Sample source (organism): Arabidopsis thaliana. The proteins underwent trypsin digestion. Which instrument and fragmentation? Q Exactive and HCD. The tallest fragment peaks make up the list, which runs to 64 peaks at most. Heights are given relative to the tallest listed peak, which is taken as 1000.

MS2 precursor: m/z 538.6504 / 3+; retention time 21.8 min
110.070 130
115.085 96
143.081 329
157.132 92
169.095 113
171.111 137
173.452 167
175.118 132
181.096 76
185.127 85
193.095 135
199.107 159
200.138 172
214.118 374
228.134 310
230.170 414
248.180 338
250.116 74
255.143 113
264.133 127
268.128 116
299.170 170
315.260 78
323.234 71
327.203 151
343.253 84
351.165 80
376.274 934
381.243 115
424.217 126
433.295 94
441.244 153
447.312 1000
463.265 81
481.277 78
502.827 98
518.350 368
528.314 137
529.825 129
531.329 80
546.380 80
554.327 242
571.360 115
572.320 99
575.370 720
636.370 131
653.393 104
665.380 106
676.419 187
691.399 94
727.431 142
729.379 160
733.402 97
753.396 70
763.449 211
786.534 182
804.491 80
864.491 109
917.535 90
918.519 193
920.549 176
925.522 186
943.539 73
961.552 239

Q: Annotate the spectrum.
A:
376.274  y1 +K[TMT6plex]
447.312  y2 +A
518.350  y3 +A
575.370  y4 +G
676.419  y5 +T
763.449  y6 +S
864.491  y7 +T
961.552  y8 +P
481.277  y8^2+
143.081  b2 +AA
214.118  b3 +A
327.203  b4 +L
441.244  b5 +N
554.327  b6 +I
653.393  b7 +V
943.539  y8-18
727.431  y13-18^2+
424.217  b5-17
636.370  b7-17
115.085  a2
157.132  internal AL-28
171.111  internal PT-28
181.096  internal PT-18
185.127  internal AL
199.107  internal PT
200.138  internal LN-28
228.134  internal LN
299.170  internal ALN
230.170  whole tag

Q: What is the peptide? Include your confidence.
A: AAALNIVPTSTGAAK[TMT6plex] (confidence 99%)

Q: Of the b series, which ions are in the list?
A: b2, b3, b4, b5, b6 and b7.

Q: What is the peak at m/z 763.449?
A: That's y6 at m/z 763.449, in other words the last 6 residues (STGAAK), charge 1+.

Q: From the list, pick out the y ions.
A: y1, y2, y3, y4, y5, y6, y7 and y8.